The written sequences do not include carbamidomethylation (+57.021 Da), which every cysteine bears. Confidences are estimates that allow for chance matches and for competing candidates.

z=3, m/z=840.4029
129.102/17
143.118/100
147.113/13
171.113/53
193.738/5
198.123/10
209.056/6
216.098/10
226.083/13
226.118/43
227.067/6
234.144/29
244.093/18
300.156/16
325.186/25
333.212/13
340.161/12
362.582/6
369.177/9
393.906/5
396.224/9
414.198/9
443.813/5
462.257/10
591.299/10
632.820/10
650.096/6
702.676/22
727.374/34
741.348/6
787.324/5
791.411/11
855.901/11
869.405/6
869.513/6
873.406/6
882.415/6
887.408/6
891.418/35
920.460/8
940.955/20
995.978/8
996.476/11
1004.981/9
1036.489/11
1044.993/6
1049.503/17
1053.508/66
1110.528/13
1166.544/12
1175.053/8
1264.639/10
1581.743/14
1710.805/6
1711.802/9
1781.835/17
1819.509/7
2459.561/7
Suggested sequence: AVENPQVAETTDSKEESLEEVSK (prob. 99%)
Calculated monoisotopic mass: 2518.1922 Da
Precursor mass error: -2.1 ppm
Protein: Remodeling and spacing factor 1-like (LOC113497447, A0A7E5VXF6)
Taxon: Trichoplusia ni
Fragment assignments:
y1-H2O	129.102
a2	143.118
y1	147.113
b2	171.113
internal-PQ-CO	198.123
internal-EN-CO	216.098
internal-EN-H2O	226.083
internal-PQ	226.118
y2	234.144
internal-EN	244.093
b3	300.156
internal-PQV	325.186
y3	333.212
internal-NPQ	340.161
internal-PQVA	396.224
b4	414.198
y4	462.257
y5	591.299
y11 2+	632.820
y7	791.411
y15 2+	855.901
y16-H2O 2+	882.415
y16 2+	891.418
y8	920.460
y17 2+	940.955
y18-H2O 2+	995.978
y18-NH3 2+	996.476
y18 2+	1004.981
y19-NH3 2+	1044.993
y9	1049.503
y19 2+	1053.508
y20 2+	1110.528
y21-NH3 2+	1166.544
y21 2+	1175.053
y11	1264.639
y14	1581.743
y15	1710.805
y15 isotope	1711.802
y16	1781.835

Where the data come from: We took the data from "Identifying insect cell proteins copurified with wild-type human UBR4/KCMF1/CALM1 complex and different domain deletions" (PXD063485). Taxon: Trichoplusia ni. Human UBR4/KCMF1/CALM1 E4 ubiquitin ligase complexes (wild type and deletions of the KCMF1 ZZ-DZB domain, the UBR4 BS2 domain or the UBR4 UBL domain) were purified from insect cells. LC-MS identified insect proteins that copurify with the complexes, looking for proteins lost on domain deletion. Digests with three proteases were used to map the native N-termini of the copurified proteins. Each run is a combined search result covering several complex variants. Conditions of this sample: strain: High Five cells; material: purified recombinant human UBR4/KCMF1/CALM1 complex with copurified insect proteins; extract: HisTrap affinity and size-exclusion purification. Digestion of the proteins employed trypsin. Instrument: Orbitrap Exploris 480; fragmentation: HCD.